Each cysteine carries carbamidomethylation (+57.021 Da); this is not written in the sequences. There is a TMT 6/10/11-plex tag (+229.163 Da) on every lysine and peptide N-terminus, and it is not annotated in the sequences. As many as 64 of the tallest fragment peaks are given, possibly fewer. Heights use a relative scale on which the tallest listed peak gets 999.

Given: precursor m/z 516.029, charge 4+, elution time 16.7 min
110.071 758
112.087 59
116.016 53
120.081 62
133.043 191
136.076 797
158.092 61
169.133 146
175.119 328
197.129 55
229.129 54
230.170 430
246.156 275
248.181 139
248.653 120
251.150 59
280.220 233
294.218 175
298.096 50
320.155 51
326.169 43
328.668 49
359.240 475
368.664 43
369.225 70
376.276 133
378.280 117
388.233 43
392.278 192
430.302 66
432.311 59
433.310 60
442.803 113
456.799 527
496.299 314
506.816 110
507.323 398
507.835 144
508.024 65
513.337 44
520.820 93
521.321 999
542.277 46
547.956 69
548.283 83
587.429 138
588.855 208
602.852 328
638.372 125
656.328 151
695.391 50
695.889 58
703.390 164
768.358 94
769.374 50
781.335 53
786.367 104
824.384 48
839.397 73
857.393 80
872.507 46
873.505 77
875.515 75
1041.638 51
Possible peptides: no confident match
Neutral mass: 2060.087 Da

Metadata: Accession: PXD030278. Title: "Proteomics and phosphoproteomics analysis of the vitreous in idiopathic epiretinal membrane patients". Taxon: Homo sapiens. Conditions of this sample: material: vitreous humor. Digestion was done with trypsin. Setup: Orbitrap Exploris 480, HCD.